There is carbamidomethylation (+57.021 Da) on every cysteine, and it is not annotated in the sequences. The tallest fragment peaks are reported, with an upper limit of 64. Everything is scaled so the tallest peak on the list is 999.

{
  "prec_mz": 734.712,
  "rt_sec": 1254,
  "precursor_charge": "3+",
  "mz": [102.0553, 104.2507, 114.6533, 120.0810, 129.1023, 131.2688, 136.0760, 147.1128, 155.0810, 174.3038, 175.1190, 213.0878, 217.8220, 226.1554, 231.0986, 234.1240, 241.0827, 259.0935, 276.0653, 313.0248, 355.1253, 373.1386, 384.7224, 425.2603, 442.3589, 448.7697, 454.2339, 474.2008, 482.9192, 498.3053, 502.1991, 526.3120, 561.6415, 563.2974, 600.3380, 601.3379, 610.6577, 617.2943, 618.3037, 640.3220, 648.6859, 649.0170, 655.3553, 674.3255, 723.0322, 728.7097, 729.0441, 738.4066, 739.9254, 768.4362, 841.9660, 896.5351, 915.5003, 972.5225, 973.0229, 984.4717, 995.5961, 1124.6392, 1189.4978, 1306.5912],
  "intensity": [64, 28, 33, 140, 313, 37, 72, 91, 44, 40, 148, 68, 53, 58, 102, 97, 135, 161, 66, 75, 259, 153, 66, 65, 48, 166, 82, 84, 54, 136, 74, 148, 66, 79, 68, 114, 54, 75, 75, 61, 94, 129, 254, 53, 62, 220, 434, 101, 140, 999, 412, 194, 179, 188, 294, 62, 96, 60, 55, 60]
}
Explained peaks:
mz,ion
102.06,a(1)
120.08,imm(F)
155.08,int. GP
175.12,y(1)
226.16,int. PK
231.10,a(2)
241.08,b(2)-18
259.09,b(2)
355.13,b(3)-18
373.14,b(3)
384.72,y(6)^2
425.26,y(3)
448.77,y(7)^2
498.31,y(8)^2
502.20,b(4)-18
526.31,y(4)
648.69,y(16)^3
649.02,y(16)^3 M+1
655.36,y(5)
728.71,prec-18^3
729.04,prec-17^3
739.93,y(12)^2
768.44,y(6)
841.97,y(14)^2
896.54,y(7)
915.50,y(15)^2
972.52,y(16)^2
973.02,y(16)^2 M+1
995.60,y(8)
1124.64,y(9)
1189.50,b(10)-18
1306.59,b(11)
Suggested sequence: EENFFGPKEEVKLETHIR
Chance of being right: 99%
PTMs: none
Formula: C99H152N26O31
Source protein: Insulin-like growth factor 2 mRNA-binding protein 1 (IGF2BP1, Q9NZI8)
Position in protein: 476-493

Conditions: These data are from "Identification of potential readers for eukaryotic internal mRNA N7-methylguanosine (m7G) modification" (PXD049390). The biological material was derived from Homo sapiens. Sample details: strain: HepG2; material: cell lysate; extract: biotinylated RNA probe streptavidin pull-down; fraction: gel band 04. The protease used was trypsin. The spectra were recorded on Orbitrap Fusion Lumos.